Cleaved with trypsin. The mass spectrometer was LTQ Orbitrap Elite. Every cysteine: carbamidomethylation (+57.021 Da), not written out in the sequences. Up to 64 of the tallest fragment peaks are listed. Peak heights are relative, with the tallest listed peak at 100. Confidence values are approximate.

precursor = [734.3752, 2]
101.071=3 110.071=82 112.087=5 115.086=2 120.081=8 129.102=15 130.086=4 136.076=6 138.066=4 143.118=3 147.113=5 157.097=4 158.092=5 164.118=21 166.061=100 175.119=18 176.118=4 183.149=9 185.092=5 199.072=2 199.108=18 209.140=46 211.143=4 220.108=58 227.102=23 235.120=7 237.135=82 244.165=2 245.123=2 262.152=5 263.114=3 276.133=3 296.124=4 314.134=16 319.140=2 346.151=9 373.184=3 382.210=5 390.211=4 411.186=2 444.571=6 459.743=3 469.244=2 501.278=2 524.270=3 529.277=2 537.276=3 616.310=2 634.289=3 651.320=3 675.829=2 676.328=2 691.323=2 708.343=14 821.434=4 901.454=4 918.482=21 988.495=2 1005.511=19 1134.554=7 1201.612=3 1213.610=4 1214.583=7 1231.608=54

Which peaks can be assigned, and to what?
ion	m/z
y1 +R	175.119
y2 +S	262.152
y3 +Q	390.211
y4 +F	537.276
y5 +N	651.320
y6 +G	708.343
y7 +I	821.434
y8 +P	918.482
y8(2+)	459.743
y9 +S	1005.511
y10 +E	1134.554
y11 +P	1231.608
y11(2+)	616.310
b2 +VH	237.135
y1-NH3	158.092
y2-NH3	245.123
y3-NH3	373.184
y5-NH3	634.289
y6-NH3	691.323
y8-NH3	901.454
y9-NH3	988.495
y11-H2O	1213.610
y11-NH3	1214.583
y12-H2O(2+)	675.829
y12-NH3(2+)	676.328
a2	209.140
internal SP-CO	157.097
internal PI-CO	183.149
internal SP	185.092
internal PE-CO	199.108
internal PI	211.143
internal PE	227.102
internal HP	235.120
internal FQ	276.133
internal PES-H2O	296.124
internal PES	314.134
internal GNF	319.140
internal PIGN	382.210
internal PESP	411.186
internal PESPI	524.270
internal PIGNF	529.277
immonium Q	101.071
immonium H	110.071
immonium R-NH3	112.087
immonium F	120.081

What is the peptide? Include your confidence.
VHPESPIGNFQSR
Assignment confidence: secure, 99%

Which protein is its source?
Glycine cleavage system P protein (CSKR_108498, A0A8T1M2N7, Clonorchis sinensis), residues 37 to 49; it is shared, with other genes numbering 1.